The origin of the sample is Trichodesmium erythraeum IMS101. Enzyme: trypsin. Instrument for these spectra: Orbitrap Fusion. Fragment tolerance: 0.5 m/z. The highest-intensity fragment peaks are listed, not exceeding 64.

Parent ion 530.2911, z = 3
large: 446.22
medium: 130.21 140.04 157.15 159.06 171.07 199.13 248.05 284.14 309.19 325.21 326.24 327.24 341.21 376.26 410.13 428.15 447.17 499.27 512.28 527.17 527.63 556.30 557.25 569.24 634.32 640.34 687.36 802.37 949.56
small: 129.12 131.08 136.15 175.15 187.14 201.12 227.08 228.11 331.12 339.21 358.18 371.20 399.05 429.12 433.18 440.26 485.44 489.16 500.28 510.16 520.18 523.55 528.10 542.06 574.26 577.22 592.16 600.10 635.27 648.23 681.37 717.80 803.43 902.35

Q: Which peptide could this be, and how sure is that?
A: SPVSGVIFDLQPTTK, confident

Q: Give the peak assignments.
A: 446.22 y4 | 428.15 b5 | 557.25 y5-NH3 | 499.27 b10-H2O²⁺ or a6 | 802.37 y7 | 527.17 b6 | 687.36 y6 | 447.17 y4 13C | 248.05 y2 | 284.14 b3 | 410.13 b5-H2O | 556.30 y5-H2O | 640.34 b7 | 371.20 b4 | 574.26 y5 | 902.35 b9 | 331.12 y3-H2O | 803.43 y7 13C | 429.12 b5 13C